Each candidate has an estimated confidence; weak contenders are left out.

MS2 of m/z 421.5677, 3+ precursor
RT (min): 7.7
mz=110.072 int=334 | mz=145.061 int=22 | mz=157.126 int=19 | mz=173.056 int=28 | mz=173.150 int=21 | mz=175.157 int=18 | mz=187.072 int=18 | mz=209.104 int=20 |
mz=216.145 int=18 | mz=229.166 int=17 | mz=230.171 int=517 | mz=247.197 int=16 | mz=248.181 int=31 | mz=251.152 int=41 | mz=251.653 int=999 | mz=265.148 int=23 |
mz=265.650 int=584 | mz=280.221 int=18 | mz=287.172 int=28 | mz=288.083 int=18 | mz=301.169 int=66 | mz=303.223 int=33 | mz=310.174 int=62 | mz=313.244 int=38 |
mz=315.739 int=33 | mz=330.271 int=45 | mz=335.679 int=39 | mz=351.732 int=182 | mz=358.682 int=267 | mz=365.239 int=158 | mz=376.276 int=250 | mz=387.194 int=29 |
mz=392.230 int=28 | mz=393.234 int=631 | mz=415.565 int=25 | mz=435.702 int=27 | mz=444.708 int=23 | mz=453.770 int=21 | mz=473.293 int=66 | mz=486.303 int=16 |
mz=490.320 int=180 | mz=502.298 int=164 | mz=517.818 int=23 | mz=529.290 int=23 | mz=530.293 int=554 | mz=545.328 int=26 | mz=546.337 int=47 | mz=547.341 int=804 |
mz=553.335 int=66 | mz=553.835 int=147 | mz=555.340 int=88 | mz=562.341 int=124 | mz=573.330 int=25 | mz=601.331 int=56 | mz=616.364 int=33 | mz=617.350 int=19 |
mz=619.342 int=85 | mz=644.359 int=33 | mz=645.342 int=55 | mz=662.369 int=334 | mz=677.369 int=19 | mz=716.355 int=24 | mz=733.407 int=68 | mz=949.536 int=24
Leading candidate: [TMT6plex]-YHAN[Deamidated]GNK[TMT6plex], very high, 99%
Modifications: a TMT 6/10/11-plex tag on the N-terminus, deamidation on N4 and a TMT 6/10/11-plex tag on K7 | Molecular formula: C50[13C]8H89N13[15N]2O16 | Calculated monoisotopic mass: 1261.6821 Da | Precursor error: -0.6 ppm | Bond coverage: 6 of 6 | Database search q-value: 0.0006 | Organism: Chaetomium thermophilum | Measured neutral mass: 1261.681 Da | Residues whose order the peaks leave open: none
Peak assignments: 110.072 immonium H, 145.061 int N[Deamidated]G-CO, 173.056 int N[Deamidated]G, 187.072 int AN[Deamidated], 209.104 int HA, 230.171 tag ion, 265.650 b2++, 301.169 b3++, 358.682 b4++, 365.239 a1, 376.276 y1, 387.194 b5++, 393.234 b1, 415.565 precursor-H2O+++, 435.702 b6-NH3++, 473.293 y2-NH3, 490.320 y2, 502.298 a2, 530.293 b2, 547.341 y3, 573.330 a3, 601.331 b3, 644.359 y4-H2O, 645.342 y4-NH3, 662.369 y4, 716.355 b4, 733.407 y5

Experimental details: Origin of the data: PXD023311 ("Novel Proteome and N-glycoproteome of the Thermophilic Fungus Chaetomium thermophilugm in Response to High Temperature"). The biological source of the sample is Thermochaetoides thermophila. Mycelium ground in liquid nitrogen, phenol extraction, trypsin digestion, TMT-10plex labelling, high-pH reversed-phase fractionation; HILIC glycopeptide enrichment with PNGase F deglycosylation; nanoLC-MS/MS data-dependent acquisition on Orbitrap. The sample: strain: CGMCC 3.17990; material: mycelium; medium: CCM medium; time: 3 days growth; temperature: 30, 50 and 55 °C mixed in one TMT set; fraction: 15. Protease for the digest: trypsin. Instrument used: Q Exactive Plus. Fragmentation used: HCD.